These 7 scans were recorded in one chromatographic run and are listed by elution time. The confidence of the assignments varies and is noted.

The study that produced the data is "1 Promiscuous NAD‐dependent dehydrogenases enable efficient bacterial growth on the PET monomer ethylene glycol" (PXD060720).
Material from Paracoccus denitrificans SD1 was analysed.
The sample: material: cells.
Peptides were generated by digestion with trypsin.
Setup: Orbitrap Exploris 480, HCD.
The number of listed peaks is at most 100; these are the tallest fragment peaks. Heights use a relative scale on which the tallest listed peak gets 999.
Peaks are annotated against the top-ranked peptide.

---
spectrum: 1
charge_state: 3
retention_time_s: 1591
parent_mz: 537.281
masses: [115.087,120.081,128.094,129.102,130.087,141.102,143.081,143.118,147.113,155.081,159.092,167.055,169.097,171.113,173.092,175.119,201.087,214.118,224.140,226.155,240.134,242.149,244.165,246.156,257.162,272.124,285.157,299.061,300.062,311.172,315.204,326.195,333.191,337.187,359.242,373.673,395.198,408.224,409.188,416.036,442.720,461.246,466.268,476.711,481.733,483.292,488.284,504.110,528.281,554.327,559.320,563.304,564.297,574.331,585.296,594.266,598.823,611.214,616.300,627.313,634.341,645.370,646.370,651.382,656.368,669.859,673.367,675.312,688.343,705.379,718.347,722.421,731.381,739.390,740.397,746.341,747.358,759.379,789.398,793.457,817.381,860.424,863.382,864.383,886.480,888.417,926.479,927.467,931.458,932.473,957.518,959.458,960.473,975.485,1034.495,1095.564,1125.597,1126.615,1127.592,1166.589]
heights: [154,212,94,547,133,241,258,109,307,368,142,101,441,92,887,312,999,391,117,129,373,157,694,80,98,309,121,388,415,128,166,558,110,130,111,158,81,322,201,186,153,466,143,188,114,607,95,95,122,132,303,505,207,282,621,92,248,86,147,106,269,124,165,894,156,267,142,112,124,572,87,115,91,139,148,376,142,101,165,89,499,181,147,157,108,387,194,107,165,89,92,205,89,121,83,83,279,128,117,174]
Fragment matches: no assignments
Candidate sequences: unidentified

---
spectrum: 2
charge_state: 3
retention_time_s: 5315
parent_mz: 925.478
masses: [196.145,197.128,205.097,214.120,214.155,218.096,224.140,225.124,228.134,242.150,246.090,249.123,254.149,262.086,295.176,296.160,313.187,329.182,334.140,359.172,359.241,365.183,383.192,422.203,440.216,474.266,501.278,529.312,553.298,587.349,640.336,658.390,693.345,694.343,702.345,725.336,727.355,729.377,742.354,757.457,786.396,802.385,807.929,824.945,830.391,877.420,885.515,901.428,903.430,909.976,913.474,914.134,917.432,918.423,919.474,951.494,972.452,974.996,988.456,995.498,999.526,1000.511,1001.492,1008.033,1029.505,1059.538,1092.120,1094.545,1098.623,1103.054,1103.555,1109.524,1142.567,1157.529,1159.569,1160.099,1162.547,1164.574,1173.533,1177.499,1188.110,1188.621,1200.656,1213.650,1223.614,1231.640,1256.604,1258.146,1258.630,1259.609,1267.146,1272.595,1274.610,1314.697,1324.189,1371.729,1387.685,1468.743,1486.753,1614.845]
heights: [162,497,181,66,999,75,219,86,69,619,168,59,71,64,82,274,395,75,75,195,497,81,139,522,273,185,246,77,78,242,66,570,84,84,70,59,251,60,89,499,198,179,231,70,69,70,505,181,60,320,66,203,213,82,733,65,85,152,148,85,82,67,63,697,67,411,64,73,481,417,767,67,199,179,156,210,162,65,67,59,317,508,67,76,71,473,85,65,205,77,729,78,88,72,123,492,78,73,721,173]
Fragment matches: 197.128 [int(PV)] | 205.097 [int(GF)] | 214.120 [int(GGV)] | 214.155 [a2+] | 224.140 [b2-H2O+] | 225.124 [b2-NH3+] | 228.134 [int(VQ)] | 242.150 [b2+] | 254.149 [int(PVG)] | 295.176 [b3-H2O+] | 296.160 [b3-NH3+] | 313.187 [b3+] | 329.182 [int(LASG)] | 359.241 [y3+] | 383.192 [b4-NH3+] | 440.216 [b5-NH3+] | 474.266 [y4+] | 529.312 [int(PVGFK)] | 553.298 [b6-NH3+] | 587.349 [y5+] | 640.336 [b7-NH3+] | 658.390 [y6+] | 693.345 [b14-H2O++] | 702.345 [b14++] | 742.354 [b8-H2O+] | 757.457 [y7+] | 807.929 [y16++] | 830.391 [b17-NH3++] | 885.515 [y8+] | 909.976 [y18++] | 919.474 [parent-H2O+++] | 995.498 [b11-H2O+] | 999.526 [y20-NH3++] | 1008.033 [y20++] | 1059.538 [y21++] | 1094.545 [b23++] | 1098.623 [y11+] | 1103.054 [y22++] | 1103.555 [y22++ iso1] | 1142.567 [b12-H2O+] | 1188.110 [y24++] | 1188.621 [y24++ iso1] | 1213.650 [y12+] | 1231.640 [y25++] | 1258.146 [y26-H2O++] | 1258.630 [y26-NH3++] | 1267.146 [y26++] | 1314.697 [y13+] | 1371.729 [y14+] | 1468.743 [y15-H2O+] | 1486.753 [y15+] | 1614.845 [y16+]
Candidate sequences:
* QLASGLSCPVGFKN[+0.9840]GTDGGVQVALDAIR, probability 0.90

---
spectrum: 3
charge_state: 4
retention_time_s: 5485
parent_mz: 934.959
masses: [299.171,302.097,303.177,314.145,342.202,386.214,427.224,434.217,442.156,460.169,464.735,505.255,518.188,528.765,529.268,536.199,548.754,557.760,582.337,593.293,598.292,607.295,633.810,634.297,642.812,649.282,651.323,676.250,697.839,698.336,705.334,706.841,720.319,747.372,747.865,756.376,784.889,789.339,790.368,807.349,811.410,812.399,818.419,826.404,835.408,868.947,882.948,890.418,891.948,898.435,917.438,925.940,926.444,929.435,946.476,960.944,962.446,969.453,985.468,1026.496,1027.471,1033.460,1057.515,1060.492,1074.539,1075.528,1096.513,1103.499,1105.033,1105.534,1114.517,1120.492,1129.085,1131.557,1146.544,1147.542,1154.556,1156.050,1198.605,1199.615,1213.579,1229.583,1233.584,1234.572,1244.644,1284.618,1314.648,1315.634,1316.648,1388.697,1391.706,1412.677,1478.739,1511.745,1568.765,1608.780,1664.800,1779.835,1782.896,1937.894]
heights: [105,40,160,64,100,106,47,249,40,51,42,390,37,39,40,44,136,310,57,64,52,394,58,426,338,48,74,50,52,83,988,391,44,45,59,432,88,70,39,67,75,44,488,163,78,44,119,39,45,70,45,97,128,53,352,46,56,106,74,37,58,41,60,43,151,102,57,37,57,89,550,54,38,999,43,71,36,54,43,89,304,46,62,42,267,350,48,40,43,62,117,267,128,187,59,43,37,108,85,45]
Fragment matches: 299.171 [int(VAQ)] | 303.177 [y2+] | 314.145 [int(GQQ)] | 386.214 [b4+] | 548.754 [b11-H2O++] | 557.760 [b11++] | 582.337 [b6+] | 598.292 [b12-H2O++] | 607.295 [b12++] | 633.810 [b13-H2O++] | 634.297 [b13-NH3++] | 642.812 [b13++] | 697.839 [b14-H2O++] | 698.336 [b14-NH3++] | 706.841 [b14++] | 747.372 [b15-H2O++] | 747.865 [y13++] | 756.376 [b15++] | 784.889 [b16++] | 811.410 [b8+] | 812.399 [y14++] | 826.404 [b17-H2O++] | 835.408 [b17++] | 882.948 [b18-H2O++] | 891.948 [b18++] | 898.435 [b9+] | 985.468 [b10+] | 1114.517 [b11+] | 1147.542 [y10+] | 1156.050 [b24-NH3++] | 1213.579 [b12+] | 1229.583 [b25-NH3++] | 1284.618 [b13+] | 1412.677 [b14+] | 1511.745 [b15+] | 1568.765 [b16+] | 1782.896 [b18+]
Candidate sequences:
* SAARPVNDSSEVAQVGTISANGESFIGQQIAEAM(+15.99)QR selected as M+2, probability 0.70
* SAARP(+15.99)VNDSSEVAQVGTISANGESFIGQQIAEAMQR selected as M+2, probability 0.15
Localization is not certain.

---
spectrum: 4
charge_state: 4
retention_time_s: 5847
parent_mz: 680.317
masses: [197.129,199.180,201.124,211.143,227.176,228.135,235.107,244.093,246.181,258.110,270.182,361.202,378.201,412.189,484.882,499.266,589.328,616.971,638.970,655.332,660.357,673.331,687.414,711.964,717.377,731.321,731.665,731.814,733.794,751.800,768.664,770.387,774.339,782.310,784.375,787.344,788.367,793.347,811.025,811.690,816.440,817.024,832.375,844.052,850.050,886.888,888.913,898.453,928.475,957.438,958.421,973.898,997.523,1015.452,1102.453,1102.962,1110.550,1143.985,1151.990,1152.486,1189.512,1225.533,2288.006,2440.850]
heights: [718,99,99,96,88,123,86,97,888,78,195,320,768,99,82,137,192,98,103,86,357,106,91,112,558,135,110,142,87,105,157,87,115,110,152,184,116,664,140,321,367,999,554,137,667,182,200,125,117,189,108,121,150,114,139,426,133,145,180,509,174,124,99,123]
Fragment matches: 211.143 [int(LP)] | 228.135 [int(VAG)] | 246.181 [y2+] | 270.182 [b3+] | 361.202 [y3+] | 660.357 [y6+] | 717.377 [y7+] | 731.321 [b14++] | 774.339 [y20+++] | 793.347 [y21+++] | 816.440 [y8+] | 817.024 [y22+++] | 832.375 [y15++] | 850.050 [y23+++] | 888.913 [y16++] | 957.438 [y17++] | 1110.550 [y10+] | 1151.990 [y20-H2O++] | 1152.486 [y20-NH3++] | 1189.512 [y21++]
Candidate sequences:
* AVVAGEYDHLPEAAFYMVGGIEDVK with a potassium ion in place of a proton (+37.956 Da); the site is not settled, probability 0.90

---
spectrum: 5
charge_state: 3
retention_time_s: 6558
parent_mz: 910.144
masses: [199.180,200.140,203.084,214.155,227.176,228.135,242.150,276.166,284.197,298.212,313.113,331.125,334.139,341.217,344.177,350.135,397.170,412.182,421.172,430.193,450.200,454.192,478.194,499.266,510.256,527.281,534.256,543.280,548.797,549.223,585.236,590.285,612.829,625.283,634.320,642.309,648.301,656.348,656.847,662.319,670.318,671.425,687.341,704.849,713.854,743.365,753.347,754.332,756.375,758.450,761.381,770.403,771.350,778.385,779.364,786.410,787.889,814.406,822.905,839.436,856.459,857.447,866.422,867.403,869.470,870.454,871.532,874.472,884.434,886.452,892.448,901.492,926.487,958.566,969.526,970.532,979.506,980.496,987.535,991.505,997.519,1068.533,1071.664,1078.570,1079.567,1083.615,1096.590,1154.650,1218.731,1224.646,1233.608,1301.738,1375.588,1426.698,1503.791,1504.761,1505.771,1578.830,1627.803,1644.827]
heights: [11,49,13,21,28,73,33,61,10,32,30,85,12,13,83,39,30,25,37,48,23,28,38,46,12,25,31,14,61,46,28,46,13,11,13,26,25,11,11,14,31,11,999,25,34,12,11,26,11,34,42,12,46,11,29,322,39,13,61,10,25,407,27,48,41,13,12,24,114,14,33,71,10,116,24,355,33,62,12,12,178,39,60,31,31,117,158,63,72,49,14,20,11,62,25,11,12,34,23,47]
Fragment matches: 199.180 [int(LL-CO)] | 200.140 [a2+] | 227.176 [int(LL)] | 228.135 [b2+] | 276.166 [y2+] | 284.197 [int(IAV)] | 298.212 [int(AII)] | 313.113 [int(QSD-H2O)] | 331.125 [int(QSD)] | 334.139 [int(DFA)] | 341.217 [int(LVQ)] | 344.177 [y7++] | 350.135 [int(SDF)] | 397.170 [b4-NH3+] | 412.182 [int(PGGAE)] | 421.172 [int(SDFA)] | 430.193 [int(VQSD)] | 478.194 [int(QSDF)] | 510.256 [b5-NH3+] | 527.281 [b5+] | 590.285 [y6+] | 625.283 [b6-NH3+] | 642.309 [b6+] | 670.318 [y7-NH3+] | 687.341 [y7+] | 753.347 [b7-H2O+] | 754.332 [b7-NH3+] | 771.350 [b7+] | 786.410 [y8+] | 839.436 [y9-H2O+] | 857.447 [y9+] | 866.422 [b8-H2O+] | 867.403 [b8-NH3+] | 884.434 [b8+] | 969.526 [a9+] | 970.532 [y10+] | 979.506 [b9-H2O+] | 980.496 [b9-NH3+] | 997.519 [b9+] | 1078.570 [b10-H2O+] | 1079.567 [b10-NH3+] | 1083.615 [y11+] | 1096.590 [b10+] | 1154.650 [y12+] | 1224.646 [b11+] | 1426.698 [b13+] | 1503.791 [y15+]
Candidate sequences:
* QVADLDELLVQSDFAIIAVPGGAETR selected as M+1, probability 0.99

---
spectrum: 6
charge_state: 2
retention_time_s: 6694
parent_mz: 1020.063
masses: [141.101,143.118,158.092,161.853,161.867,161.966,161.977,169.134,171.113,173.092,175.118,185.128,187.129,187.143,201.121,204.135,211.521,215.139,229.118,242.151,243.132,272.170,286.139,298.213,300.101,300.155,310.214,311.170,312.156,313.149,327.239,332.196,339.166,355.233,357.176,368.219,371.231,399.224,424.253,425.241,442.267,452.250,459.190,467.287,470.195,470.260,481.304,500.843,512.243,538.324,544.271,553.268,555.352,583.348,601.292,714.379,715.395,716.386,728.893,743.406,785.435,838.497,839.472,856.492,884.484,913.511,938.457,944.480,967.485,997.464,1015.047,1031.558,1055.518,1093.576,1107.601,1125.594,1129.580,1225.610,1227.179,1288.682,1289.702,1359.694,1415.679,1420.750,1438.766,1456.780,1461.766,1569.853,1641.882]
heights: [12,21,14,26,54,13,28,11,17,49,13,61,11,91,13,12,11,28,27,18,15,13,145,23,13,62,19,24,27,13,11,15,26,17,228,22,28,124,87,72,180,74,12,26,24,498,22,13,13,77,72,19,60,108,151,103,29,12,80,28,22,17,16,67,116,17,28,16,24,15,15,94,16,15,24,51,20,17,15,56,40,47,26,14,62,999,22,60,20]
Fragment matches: 143.118 [a2+] | 171.113 [b2+] | 185.128 [int(LA)] | 201.121 [int(SI)] | 204.135 [y2+] | 229.118 [int(LD)] | 286.139 [b3+] | 298.213 [int(LAI)] | 300.155 [int(DLA)] | 313.149 [int(PAGS)] | 332.196 [y4+] | 371.231 [a4+] | 399.224 [b4+] | 442.267 [a5+] | 452.250 [b5-H2O+] | 470.260 [b5+] | 544.271 [y6+] | 555.352 [a6+] | 583.348 [b6+] | 601.292 [y7+] | 714.379 [y8+] | 728.893 [y16++] | 785.435 [y17++] | 884.484 [y10+] | 1031.558 [y11+] | 1288.682 [y14+] | 1438.766 [y16-H2O+] | 1456.780 [y16+] | 1569.853 [y17+]
Candidate sequences:
* GLDLAIPAGSIFGLLGPN(+0.98)GAGK, probability 0.50
* GIDLAIPAGSIFGLLGPN(+0.98)GAGK, probability 0.50
I/L variants: identical fragment masses.

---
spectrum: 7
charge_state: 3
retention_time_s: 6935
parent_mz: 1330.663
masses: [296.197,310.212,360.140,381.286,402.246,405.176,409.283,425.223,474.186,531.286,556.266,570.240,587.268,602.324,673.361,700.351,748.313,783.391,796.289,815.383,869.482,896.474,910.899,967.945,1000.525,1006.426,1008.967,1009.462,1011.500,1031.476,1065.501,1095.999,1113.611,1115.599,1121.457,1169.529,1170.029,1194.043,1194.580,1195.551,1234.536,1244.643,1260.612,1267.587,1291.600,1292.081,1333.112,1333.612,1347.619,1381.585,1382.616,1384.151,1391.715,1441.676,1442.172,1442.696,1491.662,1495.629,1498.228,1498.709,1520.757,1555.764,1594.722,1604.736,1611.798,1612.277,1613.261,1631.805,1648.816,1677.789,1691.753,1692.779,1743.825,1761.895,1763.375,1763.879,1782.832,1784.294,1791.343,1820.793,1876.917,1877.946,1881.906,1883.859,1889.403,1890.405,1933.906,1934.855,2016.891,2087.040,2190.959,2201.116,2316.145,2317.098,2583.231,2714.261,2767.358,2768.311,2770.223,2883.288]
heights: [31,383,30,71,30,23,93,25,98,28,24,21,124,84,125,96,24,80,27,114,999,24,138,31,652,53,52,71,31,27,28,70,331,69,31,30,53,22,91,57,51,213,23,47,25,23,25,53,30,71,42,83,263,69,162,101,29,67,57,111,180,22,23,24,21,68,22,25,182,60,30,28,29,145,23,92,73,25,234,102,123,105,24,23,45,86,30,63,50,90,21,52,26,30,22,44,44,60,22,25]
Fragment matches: 310.212 [b3+] | 360.140 [int(PMM)] | 381.286 [a4+] | 402.246 [y3+] | 405.176 [int(QEF)] | 409.283 [b4+] | 425.223 [int(PVPM)] | 474.186 [int(PMMN)] | 531.286 [y4+] | 587.268 [int(PMMNI)] | 602.324 [y5+] | 673.361 [y6+] | 700.351 [int(PMMNII)] | 869.482 [y8+] | 1000.525 [y9+] | 1113.611 [y10+] | 1244.643 [y11+] | 1291.600 [b24-NH3++] | 1384.151 [y25++] | 1391.715 [y12+] | 1441.676 [y26++] | 1442.172 [y26++ iso1] | 1498.228 [y27++] | 1520.757 [y13+] | 1611.798 [y29++] | 1631.805 [y14-NH3+] | 1648.816 [y14+] | 1761.895 [y15+] | 1782.832 [y32-NH3++] | 1791.343 [y32++] | 1876.917 [y16+] | 1889.403 [y34++] | 2087.040 [y18+] | 2201.116 [y19+] | 2316.145 [y20+]
Candidate sequences:
* VLPVPMMNIIN(+0.98)GGEHADNPIDIQEFMIMPVAAENIR, probability 0.90